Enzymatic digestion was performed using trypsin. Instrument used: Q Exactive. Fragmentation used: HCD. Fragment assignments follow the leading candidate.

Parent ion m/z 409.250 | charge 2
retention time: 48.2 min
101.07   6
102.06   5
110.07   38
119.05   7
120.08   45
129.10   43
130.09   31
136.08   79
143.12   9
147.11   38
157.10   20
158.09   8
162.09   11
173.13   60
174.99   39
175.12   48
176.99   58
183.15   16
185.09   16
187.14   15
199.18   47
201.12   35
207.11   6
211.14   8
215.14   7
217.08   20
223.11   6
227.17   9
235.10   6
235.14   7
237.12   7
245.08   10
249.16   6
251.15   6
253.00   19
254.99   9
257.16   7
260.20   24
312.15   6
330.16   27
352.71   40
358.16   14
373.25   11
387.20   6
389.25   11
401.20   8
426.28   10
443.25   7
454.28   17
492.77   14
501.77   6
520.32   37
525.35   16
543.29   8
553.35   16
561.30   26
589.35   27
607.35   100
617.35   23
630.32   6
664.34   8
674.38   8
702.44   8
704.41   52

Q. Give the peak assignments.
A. imm(F) (120.08), y1-NH3 (158.09), y1 (175.12), a2 (183.15), b2 (211.14), y2-NH3 (257.16), y6++ (352.71), y3 (373.25), y4 (520.32), y5 (607.35), y6 (704.41)

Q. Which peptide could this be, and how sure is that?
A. IPSFVVR
Estimated probability: 0.98

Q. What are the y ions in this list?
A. y1, y3, y4, y5 and y6.

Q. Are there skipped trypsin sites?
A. No.

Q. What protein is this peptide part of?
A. Small ribosomal subunit protein uS4 (RpS9, P55935), residues 145 to 151.

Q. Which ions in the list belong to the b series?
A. b2.